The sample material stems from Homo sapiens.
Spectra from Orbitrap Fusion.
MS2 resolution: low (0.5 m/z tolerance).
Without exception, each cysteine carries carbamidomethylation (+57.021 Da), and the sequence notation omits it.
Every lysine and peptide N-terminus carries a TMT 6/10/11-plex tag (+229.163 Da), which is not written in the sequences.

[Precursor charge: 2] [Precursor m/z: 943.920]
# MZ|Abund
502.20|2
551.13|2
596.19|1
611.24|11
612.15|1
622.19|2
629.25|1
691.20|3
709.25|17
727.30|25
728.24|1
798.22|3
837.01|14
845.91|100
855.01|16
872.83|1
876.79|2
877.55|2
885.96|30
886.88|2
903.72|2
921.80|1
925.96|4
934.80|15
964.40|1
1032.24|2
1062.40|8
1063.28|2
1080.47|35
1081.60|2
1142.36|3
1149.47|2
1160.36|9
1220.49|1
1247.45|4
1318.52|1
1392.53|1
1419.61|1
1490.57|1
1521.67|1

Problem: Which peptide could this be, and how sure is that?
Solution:
- S(ph)ATAS(ph)PQQPQAQQR | 95%

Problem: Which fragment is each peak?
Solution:
502.20	y4
727.30	y6
1080.47	y9
1247.45	y10
1032.24	b7
1160.36	b8
1149.47	y10-H3PO4
1220.49	y11-H3PO4
611.24	y11-H3PO4²⁺
1392.53	y13-H3PO4
551.13	b3-H2O
622.19	b4-H2O
1062.40	b8-H3PO4
1142.36	b8-H2O
709.25	b5-H3PO4 or y6-H2O
934.80	precursor-H2O²⁺
728.24	y6 isotope
1063.28	b8-H3PO4 isotope
1081.60	y9 isotope

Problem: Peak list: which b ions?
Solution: b7 and b8.